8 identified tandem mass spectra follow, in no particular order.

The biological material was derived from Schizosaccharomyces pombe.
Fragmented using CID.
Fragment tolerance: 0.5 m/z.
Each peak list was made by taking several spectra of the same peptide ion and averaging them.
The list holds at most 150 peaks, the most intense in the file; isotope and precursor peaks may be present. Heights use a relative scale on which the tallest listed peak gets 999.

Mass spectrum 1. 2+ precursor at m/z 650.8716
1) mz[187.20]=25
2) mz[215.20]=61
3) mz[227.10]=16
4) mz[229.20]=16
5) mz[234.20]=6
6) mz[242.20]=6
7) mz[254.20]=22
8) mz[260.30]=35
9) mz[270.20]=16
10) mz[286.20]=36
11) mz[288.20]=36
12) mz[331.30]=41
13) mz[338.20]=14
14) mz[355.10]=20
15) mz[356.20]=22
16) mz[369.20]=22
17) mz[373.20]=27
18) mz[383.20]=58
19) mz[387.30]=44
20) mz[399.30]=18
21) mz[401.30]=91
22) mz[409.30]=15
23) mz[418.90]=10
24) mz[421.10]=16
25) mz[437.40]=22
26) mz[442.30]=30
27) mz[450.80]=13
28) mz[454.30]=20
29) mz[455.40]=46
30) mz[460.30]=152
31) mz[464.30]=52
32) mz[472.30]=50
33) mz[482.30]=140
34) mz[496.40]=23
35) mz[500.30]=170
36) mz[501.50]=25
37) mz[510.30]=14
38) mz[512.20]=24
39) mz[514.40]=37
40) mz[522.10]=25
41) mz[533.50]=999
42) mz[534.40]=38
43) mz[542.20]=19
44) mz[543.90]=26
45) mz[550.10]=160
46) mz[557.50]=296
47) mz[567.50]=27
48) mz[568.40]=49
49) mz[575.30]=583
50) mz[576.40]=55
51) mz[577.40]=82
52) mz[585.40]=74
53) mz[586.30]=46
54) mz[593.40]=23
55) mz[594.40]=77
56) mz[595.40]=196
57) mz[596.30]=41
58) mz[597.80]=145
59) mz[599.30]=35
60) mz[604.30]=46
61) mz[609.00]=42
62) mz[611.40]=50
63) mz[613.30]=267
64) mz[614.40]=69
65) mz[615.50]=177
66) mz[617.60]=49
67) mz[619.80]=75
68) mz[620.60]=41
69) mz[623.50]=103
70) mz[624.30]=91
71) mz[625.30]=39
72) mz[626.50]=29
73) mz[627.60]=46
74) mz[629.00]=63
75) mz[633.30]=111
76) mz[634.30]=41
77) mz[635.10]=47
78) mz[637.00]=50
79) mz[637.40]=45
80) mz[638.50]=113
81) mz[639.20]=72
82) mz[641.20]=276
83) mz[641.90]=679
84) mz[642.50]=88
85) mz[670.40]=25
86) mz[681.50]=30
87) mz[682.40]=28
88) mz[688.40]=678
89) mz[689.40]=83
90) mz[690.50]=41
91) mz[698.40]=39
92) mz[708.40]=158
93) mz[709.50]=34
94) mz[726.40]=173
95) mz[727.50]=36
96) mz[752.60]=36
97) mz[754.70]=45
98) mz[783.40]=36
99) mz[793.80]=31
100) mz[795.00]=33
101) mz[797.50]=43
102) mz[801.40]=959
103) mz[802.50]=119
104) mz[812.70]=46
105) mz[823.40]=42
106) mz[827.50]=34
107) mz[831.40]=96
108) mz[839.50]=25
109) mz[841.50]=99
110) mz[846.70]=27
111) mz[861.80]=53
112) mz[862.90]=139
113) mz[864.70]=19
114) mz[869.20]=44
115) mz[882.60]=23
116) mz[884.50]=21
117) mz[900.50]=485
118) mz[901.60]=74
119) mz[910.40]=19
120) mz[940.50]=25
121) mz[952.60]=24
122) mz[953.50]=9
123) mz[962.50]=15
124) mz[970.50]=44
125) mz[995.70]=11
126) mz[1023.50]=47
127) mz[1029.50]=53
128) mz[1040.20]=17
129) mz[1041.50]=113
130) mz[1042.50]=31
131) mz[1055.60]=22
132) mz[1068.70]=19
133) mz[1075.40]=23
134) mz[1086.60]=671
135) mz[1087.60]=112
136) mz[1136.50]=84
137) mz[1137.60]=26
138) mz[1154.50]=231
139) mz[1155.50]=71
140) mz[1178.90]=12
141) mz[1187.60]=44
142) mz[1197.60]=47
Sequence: LTGEVLLDEAIK - secure, 99%
Mods: none; Formula: C58H101N13O20; Order not fixed by the main ion series: none
Labelled peaks:
mz,ion
260.30,y2+
331.30,y3+
460.30,y4+
575.30,y5+
688.40,y6+
801.40,y7+
900.50,y8+
1029.50,y9+
1086.60,y10+
1187.60,y11+
215.20,b2+
500.30,b5+
613.30,b6+
726.40,b7+
841.50,b8+
970.50,b9+
1041.50,b10+
1154.50,b11+
670.40,y6-H2O+
783.40,y7-H2O+
254.20,b3-H2O+
383.20,b4-H2O+
482.30,b5-H2O+
595.40,b6-H2O+
708.40,b7-H2O+
823.40,b8-H2O+
1023.50,b10-H2O+
1136.50,b11-H2O+
187.20,a2+
373.20,a4+
472.30,a5+
401.30,b4+ or y7++
641.90,precursor-H2O++
576.40,y5+ iso1
596.30,b6-H2O+ iso1
614.40,b6+ iso1
689.40,y6+ iso1
709.50,b7-H2O+ iso1
727.50,b7+ iso1
802.50,y7+ iso1
901.60,y8+ iso1
1042.50,b10+ iso1
1087.60,y10+ iso1
1137.60,b11-H2O+ iso1
1155.50,b11+ iso1

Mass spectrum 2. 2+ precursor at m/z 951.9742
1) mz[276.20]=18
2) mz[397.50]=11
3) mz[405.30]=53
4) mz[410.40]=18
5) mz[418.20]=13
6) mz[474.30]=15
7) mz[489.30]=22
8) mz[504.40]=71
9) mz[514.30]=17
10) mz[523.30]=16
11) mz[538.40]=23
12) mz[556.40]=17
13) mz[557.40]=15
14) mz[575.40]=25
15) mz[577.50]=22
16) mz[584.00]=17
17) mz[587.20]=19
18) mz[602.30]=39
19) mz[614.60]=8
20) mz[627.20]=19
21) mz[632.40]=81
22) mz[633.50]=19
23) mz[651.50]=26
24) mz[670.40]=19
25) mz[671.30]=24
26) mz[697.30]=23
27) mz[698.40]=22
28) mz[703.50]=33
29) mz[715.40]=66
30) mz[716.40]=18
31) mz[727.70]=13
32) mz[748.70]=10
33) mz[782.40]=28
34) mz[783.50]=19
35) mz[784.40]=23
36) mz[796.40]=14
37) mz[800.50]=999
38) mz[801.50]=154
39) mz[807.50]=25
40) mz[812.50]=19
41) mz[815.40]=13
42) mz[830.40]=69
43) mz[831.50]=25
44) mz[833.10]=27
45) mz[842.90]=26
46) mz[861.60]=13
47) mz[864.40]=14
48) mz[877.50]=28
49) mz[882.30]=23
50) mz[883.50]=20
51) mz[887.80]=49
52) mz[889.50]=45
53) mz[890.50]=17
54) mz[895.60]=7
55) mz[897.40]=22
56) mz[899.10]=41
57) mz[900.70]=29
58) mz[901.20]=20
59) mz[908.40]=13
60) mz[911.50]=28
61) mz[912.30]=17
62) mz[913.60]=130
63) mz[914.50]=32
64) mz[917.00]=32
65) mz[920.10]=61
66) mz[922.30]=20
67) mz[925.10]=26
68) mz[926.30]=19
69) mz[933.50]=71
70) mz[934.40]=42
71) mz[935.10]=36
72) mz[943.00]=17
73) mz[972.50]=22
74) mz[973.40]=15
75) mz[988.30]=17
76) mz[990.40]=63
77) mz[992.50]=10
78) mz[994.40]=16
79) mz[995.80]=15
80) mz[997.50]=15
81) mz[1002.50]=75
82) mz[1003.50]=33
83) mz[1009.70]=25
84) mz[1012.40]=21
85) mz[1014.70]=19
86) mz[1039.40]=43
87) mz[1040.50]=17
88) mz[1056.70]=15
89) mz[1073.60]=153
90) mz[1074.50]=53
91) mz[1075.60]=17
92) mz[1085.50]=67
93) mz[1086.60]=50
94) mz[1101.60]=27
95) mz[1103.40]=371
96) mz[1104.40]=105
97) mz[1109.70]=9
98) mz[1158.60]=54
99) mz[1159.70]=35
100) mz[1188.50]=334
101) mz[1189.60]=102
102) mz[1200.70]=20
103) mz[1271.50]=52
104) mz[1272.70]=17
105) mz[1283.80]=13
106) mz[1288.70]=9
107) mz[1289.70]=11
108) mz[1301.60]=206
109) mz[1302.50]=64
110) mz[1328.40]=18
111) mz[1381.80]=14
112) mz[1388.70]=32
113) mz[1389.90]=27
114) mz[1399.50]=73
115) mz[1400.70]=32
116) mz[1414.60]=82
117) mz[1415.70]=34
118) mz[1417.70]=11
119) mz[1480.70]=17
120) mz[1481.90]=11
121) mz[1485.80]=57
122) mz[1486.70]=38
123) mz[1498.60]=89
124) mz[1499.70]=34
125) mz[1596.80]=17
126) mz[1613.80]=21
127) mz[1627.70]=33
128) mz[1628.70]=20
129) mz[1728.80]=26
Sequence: M[+15.9949]AAQALLDC[+57.0215]LPAGAVETR - secure, 99%
Mods: oxidation on M1 and carbamidomethylation on C9; Formula: C79H135N23O27S2; Order not fixed by the main ion series: M1-A2
Labelled peaks:
mz,ion
405.30,y3+
504.40,y4+
575.40,y5+
632.40,y6+
703.50,y7+
800.50,y8+
913.60,y9+
1073.60,y10+
1188.50,y11+
1301.60,y12+
651.50,y12++
1414.60,y13+
1485.80,y14+
1613.80,y15+
807.50,y15++
842.90,y16++
489.30,b5+
602.30,b6+
715.40,b7+
830.40,b8+
990.40,b9+
1103.40,b10+
1200.70,b11+
1271.50,b12+
1498.60,b15+
1627.70,b16+
1728.80,b17+
782.40,y8-H2O+
697.30,b7-H2O+
972.50,b9-H2O+
1085.50,b10-H2O+
633.50,y6+ iso1
716.40,b7+ iso1
801.50,y8+ iso1
831.50,b8+ iso1
914.50,y9+ iso1
1074.50,y10+ iso1
1104.40,b10+ iso1
1189.60,y11+ iso1
1272.70,b12+ iso1
1302.50,y12+ iso1
1415.70,y13+ iso1
1486.70,y14+ iso1
1499.70,b15+ iso1
1628.70,b16+ iso1

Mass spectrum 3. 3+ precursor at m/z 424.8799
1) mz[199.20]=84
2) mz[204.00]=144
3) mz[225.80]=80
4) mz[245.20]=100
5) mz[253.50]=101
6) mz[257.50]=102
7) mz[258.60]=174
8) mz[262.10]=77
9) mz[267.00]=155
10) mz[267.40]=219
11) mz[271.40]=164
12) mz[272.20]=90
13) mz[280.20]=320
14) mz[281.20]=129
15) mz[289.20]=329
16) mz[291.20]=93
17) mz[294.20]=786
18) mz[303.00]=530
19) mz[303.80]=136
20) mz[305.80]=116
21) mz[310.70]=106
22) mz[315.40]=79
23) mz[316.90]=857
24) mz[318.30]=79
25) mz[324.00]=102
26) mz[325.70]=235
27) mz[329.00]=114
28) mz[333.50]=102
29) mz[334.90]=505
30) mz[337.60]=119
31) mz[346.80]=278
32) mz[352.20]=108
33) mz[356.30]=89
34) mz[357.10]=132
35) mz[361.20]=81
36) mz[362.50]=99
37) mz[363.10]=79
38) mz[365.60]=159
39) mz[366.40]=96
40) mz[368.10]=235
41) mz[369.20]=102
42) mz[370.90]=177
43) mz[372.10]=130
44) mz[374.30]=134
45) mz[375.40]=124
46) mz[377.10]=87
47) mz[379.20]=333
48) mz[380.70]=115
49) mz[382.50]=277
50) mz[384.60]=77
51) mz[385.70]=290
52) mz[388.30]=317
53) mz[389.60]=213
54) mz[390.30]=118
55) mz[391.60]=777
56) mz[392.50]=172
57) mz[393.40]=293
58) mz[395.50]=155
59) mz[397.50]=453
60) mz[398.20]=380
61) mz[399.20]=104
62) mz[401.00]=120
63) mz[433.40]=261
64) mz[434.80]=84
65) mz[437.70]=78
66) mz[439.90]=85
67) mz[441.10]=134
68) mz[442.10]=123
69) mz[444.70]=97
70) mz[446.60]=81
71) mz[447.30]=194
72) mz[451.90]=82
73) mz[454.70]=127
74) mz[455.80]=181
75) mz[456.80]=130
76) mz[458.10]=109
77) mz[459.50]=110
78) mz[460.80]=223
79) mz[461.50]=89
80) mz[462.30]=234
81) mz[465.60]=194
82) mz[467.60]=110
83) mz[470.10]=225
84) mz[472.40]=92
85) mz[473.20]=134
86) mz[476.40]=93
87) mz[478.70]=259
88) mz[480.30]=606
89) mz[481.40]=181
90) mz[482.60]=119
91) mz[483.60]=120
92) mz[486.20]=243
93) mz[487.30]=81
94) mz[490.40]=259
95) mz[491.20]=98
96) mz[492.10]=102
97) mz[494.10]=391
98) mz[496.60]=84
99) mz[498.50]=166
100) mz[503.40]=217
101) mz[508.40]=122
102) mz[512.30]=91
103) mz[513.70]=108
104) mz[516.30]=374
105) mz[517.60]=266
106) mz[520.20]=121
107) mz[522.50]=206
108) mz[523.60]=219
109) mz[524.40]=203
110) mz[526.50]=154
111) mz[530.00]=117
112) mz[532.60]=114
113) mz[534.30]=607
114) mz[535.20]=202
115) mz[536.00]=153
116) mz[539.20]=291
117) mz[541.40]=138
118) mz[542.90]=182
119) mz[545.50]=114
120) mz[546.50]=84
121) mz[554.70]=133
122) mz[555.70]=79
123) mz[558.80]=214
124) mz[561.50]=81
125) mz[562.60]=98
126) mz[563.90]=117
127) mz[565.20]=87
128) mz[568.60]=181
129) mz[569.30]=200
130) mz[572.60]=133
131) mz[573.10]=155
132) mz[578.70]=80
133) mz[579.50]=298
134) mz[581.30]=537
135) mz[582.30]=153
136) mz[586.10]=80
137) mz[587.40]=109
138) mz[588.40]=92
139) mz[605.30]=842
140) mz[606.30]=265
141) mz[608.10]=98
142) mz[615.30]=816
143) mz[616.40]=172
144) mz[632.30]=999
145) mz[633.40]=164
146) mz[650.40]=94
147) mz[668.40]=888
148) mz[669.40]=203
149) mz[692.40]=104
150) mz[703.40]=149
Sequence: M[+15.9949]RETASTYLGK - secure, 99%
Mods: oxidation on M1; Formula: C53H89N15O19S; Order not fixed by the main ion series: M1-T4, Y8-K11
Labelled peaks:
mz,ion
480.30,y4+
581.30,y5+
668.40,y6+
334.90,y6++
534.30,b4+
605.30,b5+
397.50,b7++
481.40,y4+ iso1
535.20,b4+ iso1
582.30,y5+ iso1
606.30,b5+ iso1
669.40,y6+ iso1

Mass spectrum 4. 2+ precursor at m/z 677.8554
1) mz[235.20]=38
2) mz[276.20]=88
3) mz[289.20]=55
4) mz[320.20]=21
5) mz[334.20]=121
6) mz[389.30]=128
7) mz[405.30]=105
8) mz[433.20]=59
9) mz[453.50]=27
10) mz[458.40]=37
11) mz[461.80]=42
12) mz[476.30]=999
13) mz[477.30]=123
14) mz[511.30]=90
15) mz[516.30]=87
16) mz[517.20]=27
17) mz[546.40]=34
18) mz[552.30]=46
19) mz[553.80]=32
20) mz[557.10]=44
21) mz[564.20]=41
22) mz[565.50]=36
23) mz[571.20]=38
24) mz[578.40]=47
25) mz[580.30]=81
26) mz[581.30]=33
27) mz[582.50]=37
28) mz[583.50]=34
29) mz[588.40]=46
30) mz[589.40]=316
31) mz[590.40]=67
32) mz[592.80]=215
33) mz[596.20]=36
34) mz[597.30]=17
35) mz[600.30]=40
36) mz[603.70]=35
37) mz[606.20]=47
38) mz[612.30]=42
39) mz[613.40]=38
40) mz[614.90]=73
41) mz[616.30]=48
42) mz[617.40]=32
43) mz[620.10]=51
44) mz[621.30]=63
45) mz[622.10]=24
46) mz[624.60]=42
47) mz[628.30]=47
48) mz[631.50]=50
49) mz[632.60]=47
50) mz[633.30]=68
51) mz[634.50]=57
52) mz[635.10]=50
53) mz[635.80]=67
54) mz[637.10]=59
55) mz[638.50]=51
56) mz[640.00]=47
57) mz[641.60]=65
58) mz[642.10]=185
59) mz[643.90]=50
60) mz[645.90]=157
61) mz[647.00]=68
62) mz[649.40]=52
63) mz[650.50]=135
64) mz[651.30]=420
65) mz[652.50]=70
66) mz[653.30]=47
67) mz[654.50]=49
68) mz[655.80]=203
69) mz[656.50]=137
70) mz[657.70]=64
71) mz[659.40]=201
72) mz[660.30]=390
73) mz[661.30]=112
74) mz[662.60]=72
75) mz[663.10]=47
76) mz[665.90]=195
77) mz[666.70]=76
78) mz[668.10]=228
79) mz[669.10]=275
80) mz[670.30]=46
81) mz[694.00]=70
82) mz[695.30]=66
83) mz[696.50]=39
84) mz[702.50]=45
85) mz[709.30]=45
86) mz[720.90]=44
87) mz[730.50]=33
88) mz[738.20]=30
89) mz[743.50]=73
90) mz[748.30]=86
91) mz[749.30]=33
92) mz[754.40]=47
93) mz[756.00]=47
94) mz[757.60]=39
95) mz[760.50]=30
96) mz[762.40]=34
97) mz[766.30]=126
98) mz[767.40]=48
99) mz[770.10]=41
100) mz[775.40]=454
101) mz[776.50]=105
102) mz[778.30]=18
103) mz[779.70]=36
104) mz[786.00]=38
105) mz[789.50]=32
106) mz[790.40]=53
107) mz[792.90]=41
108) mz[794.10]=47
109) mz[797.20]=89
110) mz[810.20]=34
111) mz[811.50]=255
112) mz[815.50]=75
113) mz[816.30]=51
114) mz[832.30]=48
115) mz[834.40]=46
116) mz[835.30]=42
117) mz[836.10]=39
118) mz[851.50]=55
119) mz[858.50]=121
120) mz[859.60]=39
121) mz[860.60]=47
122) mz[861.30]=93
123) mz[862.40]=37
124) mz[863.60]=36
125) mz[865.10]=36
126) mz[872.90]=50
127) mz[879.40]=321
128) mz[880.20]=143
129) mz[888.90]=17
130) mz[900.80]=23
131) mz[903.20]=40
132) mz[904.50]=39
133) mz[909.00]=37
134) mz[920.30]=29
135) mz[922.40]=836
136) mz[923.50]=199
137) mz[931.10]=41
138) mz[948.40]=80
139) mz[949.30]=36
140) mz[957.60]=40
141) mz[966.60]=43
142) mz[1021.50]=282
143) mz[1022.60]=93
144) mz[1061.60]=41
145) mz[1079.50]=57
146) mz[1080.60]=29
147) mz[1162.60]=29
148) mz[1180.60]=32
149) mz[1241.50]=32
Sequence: LGYVM[+15.9949]DAISLTR - secure, 99%
Mods: oxidation on M5; Formula: C59H99N15O19S; Order not fixed by the main ion series: L1-G2
Labelled peaks:
mz,ion
276.20,y2+
389.30,y3+
476.30,y4+
589.40,y5+
660.30,y6+
775.40,y7+
922.40,y8+
1021.50,y9+
511.30,y9++
592.80,y10++
334.20,b3+
433.20,b4+
580.30,b5+
695.30,b6+
766.30,b7+
879.40,b8+
1079.50,b10+
1180.60,b11+
748.30,b7-H2O+
861.30,b8-H2O+
948.40,b9-H2O+
1061.60,b10-H2O+
1162.60,b11-H2O+
405.30,a4+
552.30,a5+
669.10,precursor-H2O++
477.30,y4+ iso1
581.30,b5+ iso1
590.40,y5+ iso1
661.30,y6+ iso1
749.30,b7-H2O+ iso1
767.40,b7+ iso1
776.50,y7+ iso1
862.40,b8-H2O+ iso1
923.50,y8+ iso1
949.30,b9-H2O+ iso1
1022.60,y9+ iso1
1080.60,b10+ iso1

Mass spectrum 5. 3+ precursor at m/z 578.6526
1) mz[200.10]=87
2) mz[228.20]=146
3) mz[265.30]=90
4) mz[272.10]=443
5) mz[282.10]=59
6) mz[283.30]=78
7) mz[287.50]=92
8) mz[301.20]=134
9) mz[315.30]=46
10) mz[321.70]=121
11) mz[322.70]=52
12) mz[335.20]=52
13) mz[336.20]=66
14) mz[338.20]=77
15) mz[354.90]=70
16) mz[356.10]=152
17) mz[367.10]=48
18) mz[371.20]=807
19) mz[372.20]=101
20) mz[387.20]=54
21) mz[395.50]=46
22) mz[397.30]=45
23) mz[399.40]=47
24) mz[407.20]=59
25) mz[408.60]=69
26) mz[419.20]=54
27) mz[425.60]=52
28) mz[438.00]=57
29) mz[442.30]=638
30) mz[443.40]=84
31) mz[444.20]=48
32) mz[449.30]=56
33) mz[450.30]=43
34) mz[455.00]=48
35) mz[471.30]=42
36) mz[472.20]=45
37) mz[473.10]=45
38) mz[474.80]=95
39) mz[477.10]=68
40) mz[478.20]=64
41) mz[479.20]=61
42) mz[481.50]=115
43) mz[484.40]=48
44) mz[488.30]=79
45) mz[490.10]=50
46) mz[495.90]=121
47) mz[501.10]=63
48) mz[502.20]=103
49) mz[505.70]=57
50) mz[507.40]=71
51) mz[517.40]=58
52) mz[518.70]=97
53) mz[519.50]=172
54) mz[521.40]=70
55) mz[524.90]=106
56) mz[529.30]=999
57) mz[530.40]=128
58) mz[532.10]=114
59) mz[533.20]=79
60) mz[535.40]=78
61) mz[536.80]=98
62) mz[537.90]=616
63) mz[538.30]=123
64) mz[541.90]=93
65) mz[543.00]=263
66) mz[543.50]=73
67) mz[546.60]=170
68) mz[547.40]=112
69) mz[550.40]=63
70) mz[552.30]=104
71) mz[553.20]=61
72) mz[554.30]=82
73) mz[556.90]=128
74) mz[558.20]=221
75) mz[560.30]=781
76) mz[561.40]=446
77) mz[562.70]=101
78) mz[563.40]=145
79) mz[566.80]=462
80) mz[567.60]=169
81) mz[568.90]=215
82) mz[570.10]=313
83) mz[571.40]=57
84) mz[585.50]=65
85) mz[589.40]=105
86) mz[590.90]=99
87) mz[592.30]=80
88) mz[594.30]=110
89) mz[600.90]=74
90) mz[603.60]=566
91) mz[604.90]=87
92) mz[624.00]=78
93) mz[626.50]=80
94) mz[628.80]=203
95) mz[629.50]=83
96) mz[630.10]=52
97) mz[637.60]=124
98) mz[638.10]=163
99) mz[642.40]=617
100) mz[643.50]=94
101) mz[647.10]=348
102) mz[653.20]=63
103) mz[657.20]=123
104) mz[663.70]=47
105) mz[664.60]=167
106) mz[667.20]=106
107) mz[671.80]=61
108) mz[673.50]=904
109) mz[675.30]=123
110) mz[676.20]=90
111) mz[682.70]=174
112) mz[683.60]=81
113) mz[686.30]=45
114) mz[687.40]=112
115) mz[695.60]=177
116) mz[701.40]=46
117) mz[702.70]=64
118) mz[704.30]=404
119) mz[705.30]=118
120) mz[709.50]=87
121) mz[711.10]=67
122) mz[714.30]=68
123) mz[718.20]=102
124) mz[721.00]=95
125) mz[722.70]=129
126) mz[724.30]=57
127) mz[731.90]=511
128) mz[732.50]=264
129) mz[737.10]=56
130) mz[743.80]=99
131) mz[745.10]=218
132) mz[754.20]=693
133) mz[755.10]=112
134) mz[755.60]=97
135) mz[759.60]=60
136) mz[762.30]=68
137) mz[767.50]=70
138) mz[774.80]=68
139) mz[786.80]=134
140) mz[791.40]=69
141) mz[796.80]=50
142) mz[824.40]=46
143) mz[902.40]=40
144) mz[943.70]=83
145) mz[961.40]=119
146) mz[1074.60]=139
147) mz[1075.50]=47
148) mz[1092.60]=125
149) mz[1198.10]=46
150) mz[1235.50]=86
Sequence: NLSEFLSTSILSAVPR - secure, 99%
Mods: none; Formula: C77H128N20O25; Order not fixed by the main ion series: N1-L2, S3-L6, T8-S9, P15-R16
Labelled peaks:
mz,ion
272.10,y2+
371.20,y3+
442.30,y4+
529.30,y5+
265.30,y5++
642.40,y6+
321.70,y6++
755.60,y7+
754.20,y14++
228.20,b2+
704.30,b6+
791.40,b7+
1092.60,b10+
603.60,b11++
647.10,b12++
731.90,b14++
686.30,b6-H2O+
961.40,b9-H2O+
537.90,b10-H2O++
594.30,b11-H2O++
673.50,b13-H2O++
200.10,a2+
372.20,y3+ iso1
443.40,y4+ iso1
530.40,y5+ iso1
643.50,y6+ iso1
705.30,b6+ iso1

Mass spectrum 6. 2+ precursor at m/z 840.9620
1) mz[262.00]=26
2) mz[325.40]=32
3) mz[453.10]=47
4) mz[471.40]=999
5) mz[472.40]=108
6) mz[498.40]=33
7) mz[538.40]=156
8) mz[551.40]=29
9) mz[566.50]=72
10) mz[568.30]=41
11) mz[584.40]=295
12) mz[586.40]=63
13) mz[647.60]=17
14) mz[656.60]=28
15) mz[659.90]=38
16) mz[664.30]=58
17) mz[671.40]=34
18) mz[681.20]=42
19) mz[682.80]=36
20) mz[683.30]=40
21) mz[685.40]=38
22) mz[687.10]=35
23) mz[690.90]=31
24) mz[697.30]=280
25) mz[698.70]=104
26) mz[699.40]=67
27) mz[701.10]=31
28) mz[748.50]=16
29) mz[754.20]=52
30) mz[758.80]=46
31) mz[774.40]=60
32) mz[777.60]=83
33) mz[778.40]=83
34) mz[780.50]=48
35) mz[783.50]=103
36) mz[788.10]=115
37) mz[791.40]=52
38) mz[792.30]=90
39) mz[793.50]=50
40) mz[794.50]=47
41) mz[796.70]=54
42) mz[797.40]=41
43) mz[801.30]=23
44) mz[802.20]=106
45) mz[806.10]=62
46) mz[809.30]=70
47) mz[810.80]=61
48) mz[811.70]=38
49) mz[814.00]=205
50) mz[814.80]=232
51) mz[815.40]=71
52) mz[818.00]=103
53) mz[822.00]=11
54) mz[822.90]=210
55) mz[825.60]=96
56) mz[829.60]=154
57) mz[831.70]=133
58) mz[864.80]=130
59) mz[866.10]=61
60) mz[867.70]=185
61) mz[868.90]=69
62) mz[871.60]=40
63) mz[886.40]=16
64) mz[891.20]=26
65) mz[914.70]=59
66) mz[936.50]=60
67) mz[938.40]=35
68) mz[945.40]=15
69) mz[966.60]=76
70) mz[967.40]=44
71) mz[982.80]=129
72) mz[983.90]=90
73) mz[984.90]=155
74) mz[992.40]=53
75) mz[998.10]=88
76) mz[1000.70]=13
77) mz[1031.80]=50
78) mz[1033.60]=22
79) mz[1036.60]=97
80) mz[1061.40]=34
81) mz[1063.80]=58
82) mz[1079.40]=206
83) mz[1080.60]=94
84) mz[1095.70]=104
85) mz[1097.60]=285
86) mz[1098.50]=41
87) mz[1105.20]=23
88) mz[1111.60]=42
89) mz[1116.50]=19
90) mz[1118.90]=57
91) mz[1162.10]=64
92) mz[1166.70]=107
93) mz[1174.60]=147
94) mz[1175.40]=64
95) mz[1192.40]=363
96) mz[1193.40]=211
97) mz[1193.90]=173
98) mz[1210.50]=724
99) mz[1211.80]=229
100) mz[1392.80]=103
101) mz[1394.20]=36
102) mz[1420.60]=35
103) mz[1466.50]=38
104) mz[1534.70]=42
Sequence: SSNPEALDGLLLPLNK - secure, 99%
Mods: none; Formula: C74H125N19O25; Order not fixed by the main ion series: S1-N3, P4-E5, P13-K16
Labelled peaks:
mz,ion
471.40,y4+
584.40,y5+
867.70,y8+
982.80,y9+
1095.70,y10+
1166.70,y11+
1392.80,y13+
586.40,b6+
699.40,b7+
871.60,b9+
1097.60,b11+
1210.50,b12+
566.50,y5-H2O+
498.40,b5-NH3+
568.30,b6-H2O+
966.60,b10-H2O+
671.40,a7+
697.30,y6+ or y13++
472.40,y4+ iso1
983.90,y9+ iso1
1098.50,b11+ iso1

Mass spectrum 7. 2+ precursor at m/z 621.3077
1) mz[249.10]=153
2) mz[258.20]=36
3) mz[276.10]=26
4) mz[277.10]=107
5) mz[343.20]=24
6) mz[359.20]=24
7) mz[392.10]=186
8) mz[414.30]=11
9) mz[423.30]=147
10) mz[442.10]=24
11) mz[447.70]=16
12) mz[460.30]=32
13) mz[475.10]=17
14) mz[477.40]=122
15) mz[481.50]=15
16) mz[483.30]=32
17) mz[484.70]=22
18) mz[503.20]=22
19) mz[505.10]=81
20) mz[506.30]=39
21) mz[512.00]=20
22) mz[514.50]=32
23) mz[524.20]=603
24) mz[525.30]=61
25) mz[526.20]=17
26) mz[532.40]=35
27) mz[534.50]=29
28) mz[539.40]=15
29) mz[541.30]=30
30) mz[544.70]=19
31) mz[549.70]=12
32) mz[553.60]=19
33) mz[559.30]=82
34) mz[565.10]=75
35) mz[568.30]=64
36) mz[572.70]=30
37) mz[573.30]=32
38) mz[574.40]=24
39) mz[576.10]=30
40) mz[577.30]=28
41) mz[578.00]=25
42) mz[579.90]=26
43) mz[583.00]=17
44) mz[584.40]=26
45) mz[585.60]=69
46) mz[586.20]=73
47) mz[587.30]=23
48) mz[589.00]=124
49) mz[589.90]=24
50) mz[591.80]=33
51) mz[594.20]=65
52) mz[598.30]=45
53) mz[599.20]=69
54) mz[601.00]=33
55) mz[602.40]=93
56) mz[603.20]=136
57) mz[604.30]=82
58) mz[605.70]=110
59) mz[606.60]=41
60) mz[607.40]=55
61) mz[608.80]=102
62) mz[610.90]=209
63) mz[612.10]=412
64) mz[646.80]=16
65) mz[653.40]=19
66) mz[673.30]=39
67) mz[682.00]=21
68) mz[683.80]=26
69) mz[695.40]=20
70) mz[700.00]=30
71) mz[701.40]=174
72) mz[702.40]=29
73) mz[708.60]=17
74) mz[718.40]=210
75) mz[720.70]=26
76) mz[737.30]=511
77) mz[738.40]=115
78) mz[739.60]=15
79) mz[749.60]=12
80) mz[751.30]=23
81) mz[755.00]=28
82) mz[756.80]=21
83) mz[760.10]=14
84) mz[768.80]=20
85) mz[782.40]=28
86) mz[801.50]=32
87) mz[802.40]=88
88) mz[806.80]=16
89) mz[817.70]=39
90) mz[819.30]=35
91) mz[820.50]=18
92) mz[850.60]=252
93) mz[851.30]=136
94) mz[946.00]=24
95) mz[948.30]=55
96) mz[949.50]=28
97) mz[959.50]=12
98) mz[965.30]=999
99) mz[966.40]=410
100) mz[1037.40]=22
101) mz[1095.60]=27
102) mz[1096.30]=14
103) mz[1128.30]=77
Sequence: IYDLNVTM[+15.9949]EK - secure, 99%
Mods: oxidation on M8; Formula: C54H88N12O19S; Order not fixed by the main ion series: I1-Y2, N5-V6
Labelled peaks:
mz,ion
276.10,y2+
423.30,y3+
524.20,y4+
737.30,y6+
850.60,y7+
965.30,y8+
277.10,b2+
392.10,b3+
505.10,b4+
718.40,b6+
819.30,b7+
1095.60,b9+
701.40,b6-NH3+
801.50,b7-H2O+
802.40,b7-NH3+
249.10,a2+
477.40,a4+
612.10,precursor-H2O++
525.30,y4+ iso1
702.40,b6-NH3+ iso1
738.40,y6+ iso1

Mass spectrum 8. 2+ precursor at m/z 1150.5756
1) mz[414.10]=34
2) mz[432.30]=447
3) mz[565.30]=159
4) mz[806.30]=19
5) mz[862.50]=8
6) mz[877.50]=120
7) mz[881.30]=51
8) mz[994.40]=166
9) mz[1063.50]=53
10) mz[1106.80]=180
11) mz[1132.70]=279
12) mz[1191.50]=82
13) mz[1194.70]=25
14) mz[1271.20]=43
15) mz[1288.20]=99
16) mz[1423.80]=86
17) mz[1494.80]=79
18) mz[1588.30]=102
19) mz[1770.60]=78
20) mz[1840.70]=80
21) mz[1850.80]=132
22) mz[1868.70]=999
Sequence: Q[-17.0265]LLNLLQADNSINM[+15.9949]SDVPSTK - probable, 90%
Mods: cyclisation to pyroglutamate on Q1 and oxidation on M14; Formula: C97H162N26O36S; Order not fixed by the main ion series: Q1-L5, L6-Q7, D9-N10, S11-I12, N13-V17, P18-K21
Labelled peaks:
mz,ion
432.30,y4+
994.40,y9+
1194.70,y11+
1423.80,y13+
1494.80,y14+
565.30,b5+
806.30,b7+
877.50,b8+
1106.80,b10+
1868.70,b17+
414.10,y4-H2O+
862.50,y8-H2O+
1850.80,b17-H2O+